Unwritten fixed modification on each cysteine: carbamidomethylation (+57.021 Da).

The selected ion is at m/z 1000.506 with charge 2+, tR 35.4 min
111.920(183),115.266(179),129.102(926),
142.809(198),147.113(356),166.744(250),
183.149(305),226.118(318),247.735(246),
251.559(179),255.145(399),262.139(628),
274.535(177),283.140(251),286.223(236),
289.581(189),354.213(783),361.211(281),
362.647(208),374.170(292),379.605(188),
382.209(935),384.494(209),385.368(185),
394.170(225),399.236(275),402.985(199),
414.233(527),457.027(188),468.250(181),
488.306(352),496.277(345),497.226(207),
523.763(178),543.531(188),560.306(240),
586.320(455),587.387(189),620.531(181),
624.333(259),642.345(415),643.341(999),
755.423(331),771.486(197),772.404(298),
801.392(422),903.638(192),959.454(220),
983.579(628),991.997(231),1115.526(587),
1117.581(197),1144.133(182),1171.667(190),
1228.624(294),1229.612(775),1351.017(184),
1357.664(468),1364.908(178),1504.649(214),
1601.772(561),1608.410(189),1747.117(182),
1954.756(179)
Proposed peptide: KVGNPFELDTQQGPQVDK
Certainty: firm, 99%
Modified residues: none
Molecular formula: C87H138N24O30
Calculated monoisotopic mass: 1999.0011 Da
Share of listed intensity explained: 44%
Backbone bonds with an ion: 9 of 17
Peak identities:
129.102	y1-18
147.113	y1
262.139	y2
283.140	internal QGP
361.211	y3
374.170	internal PFE
382.209	b4-17
399.236	b4
586.320	y5
643.341	y6
772.404	b7
801.392	y14^2
991.997	precursor-17^2
1115.526	y10
1228.624	y11
1229.612	b11
1357.664	b12
1601.772	y14

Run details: The sample originates from Homo sapiens. Conditions of this sample: clinical group: histologically normal; time: adult; material: liver; extract: SDS-PAGE gel protein fractionation; method: gel fractionation, LTQ Orbitrap Velos; fraction: 13. The peptides come from proteins digested with trypsin. Fragmented by HCD.